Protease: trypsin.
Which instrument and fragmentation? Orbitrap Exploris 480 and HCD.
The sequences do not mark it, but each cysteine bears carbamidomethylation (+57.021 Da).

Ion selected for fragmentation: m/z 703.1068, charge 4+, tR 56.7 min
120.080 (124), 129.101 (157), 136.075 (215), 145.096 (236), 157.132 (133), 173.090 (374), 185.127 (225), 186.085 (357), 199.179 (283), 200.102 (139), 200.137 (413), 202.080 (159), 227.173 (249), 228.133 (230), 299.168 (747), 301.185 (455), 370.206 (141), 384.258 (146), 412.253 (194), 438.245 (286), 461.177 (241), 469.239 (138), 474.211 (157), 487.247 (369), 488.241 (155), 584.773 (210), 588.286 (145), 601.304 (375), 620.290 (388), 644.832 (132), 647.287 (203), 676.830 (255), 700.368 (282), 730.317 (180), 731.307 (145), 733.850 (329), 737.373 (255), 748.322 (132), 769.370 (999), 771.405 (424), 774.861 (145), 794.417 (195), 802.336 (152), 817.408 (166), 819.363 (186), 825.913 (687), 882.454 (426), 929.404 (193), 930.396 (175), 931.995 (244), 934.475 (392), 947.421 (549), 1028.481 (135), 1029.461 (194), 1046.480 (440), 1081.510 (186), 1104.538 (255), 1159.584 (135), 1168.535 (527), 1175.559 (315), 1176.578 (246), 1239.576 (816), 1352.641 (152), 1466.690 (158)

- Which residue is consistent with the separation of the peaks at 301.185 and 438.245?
  The observed gap, 137.060, agrees with the residue mass of histidine (H), 137.059.

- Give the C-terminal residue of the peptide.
  Lysine, i.e. K.

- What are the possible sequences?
  ATSNICTAQVLLANIASM[Oxidation]YAVYHGPK - high, 99%

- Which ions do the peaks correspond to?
  m/z 301.185: y3
m/z 438.245: y4
m/z 601.304: y5
m/z 700.368: y6
m/z 771.405: y7
m/z 934.475: y8
m/z 1081.510: y9
m/z 1168.535: y10
m/z 584.773: y10++
m/z 1239.576: y11
m/z 620.290: y11++
m/z 1352.641: y12
m/z 676.830: y12++
m/z 1466.690: y13
m/z 733.850: y13++
m/z 769.370: y14++
m/z 825.913: y15++
m/z 882.454: y16++
m/z 931.995: y17++
m/z 173.090: b2
m/z 487.247: b5
m/z 647.287: b6
m/z 748.322: b7
m/z 819.363: b8
m/z 947.421: b9
m/z 1046.480: b10
m/z 1159.584: b11
m/z 129.101: y1-H2O
m/z 1104.538: y10-CH4SO
m/z 644.832: y12-CH4SO++
m/z 737.373: y14-CH4SO++
m/z 817.408: y15-NH3++
m/z 469.239: b5-H2O
m/z 730.317: b7-H2O
m/z 731.307: b7-NH3
m/z 802.336: b8-NH3
m/z 929.404: b9-H2O
m/z 930.396: b9-NH3
m/z 1028.481: b10-H2O
m/z 1029.461: b10-NH3
m/z 145.096: a2
m/z 157.132: LA-CO internal
m/z 185.127: LA internal
m/z 186.085: AN internal
m/z 199.179: LL-CO internal
m/z 200.102: AQ internal
m/z 200.137: NI-CO internal
m/z 202.080: SN internal
m/z 227.173: LL internal
m/z 228.133: NI internal
m/z 299.168: AQV internal
m/z 370.206: ANIA internal
m/z 412.253: AQVL internal
m/z 461.177: CTAQ internal
m/z 136.075: imm Y

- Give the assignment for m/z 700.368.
  The ion observed at m/z 700.368 is y6. It represents the last 6 residues (VYHGPK), charge 1+.